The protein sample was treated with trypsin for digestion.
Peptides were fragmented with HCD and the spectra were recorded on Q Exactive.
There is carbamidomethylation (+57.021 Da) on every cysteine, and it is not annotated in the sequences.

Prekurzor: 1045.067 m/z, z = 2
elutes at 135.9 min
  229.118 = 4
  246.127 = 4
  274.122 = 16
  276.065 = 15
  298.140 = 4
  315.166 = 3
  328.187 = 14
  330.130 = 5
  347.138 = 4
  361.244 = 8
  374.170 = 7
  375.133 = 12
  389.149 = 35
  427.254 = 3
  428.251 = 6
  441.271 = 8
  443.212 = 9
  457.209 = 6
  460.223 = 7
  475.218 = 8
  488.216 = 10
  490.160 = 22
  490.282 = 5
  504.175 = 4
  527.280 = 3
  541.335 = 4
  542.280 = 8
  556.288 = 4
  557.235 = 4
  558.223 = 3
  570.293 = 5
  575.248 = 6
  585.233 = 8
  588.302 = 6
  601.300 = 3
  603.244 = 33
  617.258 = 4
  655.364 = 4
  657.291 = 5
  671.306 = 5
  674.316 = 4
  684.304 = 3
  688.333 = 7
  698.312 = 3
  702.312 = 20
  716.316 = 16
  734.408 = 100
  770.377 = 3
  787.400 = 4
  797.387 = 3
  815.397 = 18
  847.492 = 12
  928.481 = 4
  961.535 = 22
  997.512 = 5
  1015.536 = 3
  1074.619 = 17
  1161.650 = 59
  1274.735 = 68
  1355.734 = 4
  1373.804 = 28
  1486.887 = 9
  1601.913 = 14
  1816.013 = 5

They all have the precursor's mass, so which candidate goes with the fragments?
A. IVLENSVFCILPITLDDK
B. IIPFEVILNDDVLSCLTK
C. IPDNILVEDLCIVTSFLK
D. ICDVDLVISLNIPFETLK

Option D. Per candidate, the matched b and y ions number 0 for A, 1 for B, 0 for C and 19 for D.

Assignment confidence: confident
Fragment matches: 361.24 y3; 490.28 y4; 734.41 y6; 847.49 y7; 961.54 y8; 1074.62 y9; 1161.65 y10; 1274.74 y11; 1373.80 y12; 1486.89 y13; 1601.91 y14; 1816.01 y16; 274.12 b2; 389.15 b3; 488.22 b4; 603.24 b5; 815.40 b7; 928.48 b8; 1355.73 b12; 585.23 b5-H2O; 698.31 b6-H2O; 797.39 b7-H2O; 246.13 a2; 460.22 a4; 575.25 a5; 787.40 a7; 229.12 internal-DL; 276.07 internal-CD; 315.17 internal-SLN; 328.19 internal-VDL; 330.13 internal-DVD; 374.17 internal-PFE; 375.13 internal-CDV; 427.25 internal-VDLV; 428.25 internal-ISLN; 441.27 internal-DLVI; 443.21 internal-DVDL; 475.22 internal-PFET; 490.16 internal-CDVD; 588.30 internal-PFETL